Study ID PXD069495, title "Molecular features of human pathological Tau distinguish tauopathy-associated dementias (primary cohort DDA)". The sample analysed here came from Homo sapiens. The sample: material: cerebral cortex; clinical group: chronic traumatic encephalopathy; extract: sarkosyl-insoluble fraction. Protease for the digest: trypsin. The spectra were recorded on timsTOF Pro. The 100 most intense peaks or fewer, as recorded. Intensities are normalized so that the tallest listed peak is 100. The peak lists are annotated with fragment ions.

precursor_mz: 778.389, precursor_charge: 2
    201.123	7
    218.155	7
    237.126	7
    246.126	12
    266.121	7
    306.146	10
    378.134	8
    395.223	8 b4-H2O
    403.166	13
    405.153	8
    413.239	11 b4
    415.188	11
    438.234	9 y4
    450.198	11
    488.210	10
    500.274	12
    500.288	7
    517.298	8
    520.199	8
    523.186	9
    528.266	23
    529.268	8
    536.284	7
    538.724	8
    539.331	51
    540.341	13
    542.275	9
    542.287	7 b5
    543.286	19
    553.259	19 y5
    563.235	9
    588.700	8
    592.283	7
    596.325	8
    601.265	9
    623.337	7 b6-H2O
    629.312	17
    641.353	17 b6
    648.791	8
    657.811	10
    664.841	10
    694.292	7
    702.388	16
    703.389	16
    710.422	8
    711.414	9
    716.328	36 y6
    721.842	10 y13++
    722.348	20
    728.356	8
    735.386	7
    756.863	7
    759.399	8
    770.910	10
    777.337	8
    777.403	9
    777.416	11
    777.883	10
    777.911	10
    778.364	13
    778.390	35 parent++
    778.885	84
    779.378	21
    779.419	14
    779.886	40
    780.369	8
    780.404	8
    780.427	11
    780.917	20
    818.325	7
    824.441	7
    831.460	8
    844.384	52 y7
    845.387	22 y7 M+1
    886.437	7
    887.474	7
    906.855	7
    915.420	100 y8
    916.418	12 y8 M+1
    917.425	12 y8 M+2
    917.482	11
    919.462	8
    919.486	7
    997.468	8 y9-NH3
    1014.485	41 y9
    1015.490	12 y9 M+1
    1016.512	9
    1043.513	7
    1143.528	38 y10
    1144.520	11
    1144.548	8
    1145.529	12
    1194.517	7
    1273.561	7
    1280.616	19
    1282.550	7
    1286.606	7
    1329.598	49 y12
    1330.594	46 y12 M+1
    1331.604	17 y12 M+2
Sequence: LLGEEVAQYDGAYK (confident)
Modified residues: none; Molecular formula: C70H106N16O24; Bond coverage: 9 of 13; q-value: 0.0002; Protein's organism: Homo sapiens; Peptide ends: one end was not made by the enzyme